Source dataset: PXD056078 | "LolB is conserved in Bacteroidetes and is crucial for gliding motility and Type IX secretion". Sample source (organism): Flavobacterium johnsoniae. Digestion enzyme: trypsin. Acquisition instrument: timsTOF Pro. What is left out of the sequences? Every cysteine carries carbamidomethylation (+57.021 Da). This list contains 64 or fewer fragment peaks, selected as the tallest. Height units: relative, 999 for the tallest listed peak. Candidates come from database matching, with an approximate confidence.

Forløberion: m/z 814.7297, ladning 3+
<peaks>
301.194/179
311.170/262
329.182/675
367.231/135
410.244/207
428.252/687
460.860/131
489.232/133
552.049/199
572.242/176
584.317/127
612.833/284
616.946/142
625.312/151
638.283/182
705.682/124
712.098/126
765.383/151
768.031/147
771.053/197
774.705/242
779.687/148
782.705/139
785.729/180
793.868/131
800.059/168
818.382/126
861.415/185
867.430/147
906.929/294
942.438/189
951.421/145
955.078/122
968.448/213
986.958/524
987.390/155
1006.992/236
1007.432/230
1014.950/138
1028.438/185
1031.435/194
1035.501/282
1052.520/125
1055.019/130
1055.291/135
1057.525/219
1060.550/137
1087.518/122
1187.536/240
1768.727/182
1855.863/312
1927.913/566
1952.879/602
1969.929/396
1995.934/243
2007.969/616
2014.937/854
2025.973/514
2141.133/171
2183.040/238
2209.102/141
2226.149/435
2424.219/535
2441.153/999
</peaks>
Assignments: -
Match: none found
Observed mass: 2441.167 Da